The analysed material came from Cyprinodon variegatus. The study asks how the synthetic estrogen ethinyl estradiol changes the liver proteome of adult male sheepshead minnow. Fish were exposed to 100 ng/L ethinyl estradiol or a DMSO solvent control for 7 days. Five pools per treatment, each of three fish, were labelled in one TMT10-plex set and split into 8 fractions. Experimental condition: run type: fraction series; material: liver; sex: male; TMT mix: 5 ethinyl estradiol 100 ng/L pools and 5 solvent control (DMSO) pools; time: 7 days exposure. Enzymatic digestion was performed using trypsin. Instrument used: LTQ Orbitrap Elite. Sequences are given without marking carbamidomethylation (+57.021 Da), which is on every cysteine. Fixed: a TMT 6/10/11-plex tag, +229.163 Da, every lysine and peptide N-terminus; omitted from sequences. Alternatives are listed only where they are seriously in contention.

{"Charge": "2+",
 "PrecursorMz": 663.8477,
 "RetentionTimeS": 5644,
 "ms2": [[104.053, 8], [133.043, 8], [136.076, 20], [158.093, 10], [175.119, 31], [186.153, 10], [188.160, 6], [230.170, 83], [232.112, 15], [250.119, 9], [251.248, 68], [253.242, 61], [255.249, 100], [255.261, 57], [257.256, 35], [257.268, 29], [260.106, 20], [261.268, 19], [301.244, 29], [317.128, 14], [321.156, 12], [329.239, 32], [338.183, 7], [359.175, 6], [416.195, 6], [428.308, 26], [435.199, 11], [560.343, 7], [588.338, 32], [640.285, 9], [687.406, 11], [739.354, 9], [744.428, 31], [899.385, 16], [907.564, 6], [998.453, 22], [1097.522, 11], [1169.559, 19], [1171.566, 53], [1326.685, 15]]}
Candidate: VVCVGMNYR
Chance of being right: 0.99
Other contenders: none close
Modified residues: only the fixed ones; Molecular formula: C54[13C]4H96N15[15N]O15S2; Cleavages seen: 7 of 8; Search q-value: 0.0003; Protein's organism: Cyprinodon variegatus; Neutral mass: 1325.681 Da
Marked peaks: 104.05 -> imm M, 133.04 -> imm C(cam), 136.08 -> imm Y, 158.09 -> y1-NH3, 175.12 -> y1, 230.17 -> whole tag, 301.24 -> a1, 317.13 -> internal CVG, 321.16 -> y2-NH3, 329.24 -> b1, 338.18 -> y2, 359.18 -> internal VCV, 416.20 -> internal VCVG, 428.31 -> b2, 435.20 -> y3-NH3, 560.34 -> a3, 588.34 -> b3, 640.29 -> y5, 687.41 -> b4, 739.35 -> y6, 744.43 -> b5, 899.39 -> y7, 998.45 -> y8, 1326.69 -> parent